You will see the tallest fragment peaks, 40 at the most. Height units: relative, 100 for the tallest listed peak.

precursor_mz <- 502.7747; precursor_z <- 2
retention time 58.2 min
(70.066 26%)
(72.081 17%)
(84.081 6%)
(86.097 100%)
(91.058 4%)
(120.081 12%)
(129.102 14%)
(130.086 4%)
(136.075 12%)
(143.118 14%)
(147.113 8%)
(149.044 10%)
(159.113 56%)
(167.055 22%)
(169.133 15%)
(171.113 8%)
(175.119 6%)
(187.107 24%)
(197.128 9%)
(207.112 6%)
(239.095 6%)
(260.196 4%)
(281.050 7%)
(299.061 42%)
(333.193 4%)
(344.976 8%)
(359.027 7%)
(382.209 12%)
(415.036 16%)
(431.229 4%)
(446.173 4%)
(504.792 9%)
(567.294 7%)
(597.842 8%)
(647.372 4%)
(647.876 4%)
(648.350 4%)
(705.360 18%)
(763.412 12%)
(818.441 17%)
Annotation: 147.113 = y1 +K; 260.196 = y2 +L; 705.360 = y7; 818.441 = y8 +L; 187.107 = b2 +SV; 129.102 = y1-H2O; 130.086 = y1-NH3; 159.113 = a2; 143.118 = LG-CO internal; 171.113 = LG internal; 72.081 = imm V; 84.081 = imm K-NH3; 86.097 = imm L/I
Proposed sequence: SVLGGDCLLK (near certain, 99%)
Mods: none | Precursor mass error: -2.4 ppm | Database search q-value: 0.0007 | Protein: Tyrosine-protein kinase CSK (CSK, P41240) | Protein positions: 284-293 | Residues the ladder does not order: S1-V2, G4-L8

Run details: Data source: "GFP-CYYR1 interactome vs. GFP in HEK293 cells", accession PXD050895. The sample material stems from Homo sapiens. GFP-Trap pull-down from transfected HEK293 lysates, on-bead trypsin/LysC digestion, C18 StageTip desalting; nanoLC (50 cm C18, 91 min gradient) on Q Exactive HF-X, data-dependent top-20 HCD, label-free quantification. Sample conditions: strain: HEK293; material: cell lysate; extract: GFP-Trap affinity pull-down. Proteins were cut into peptides with trypsin. Spectra from Q Exactive HF-X, fragmentation method HCD.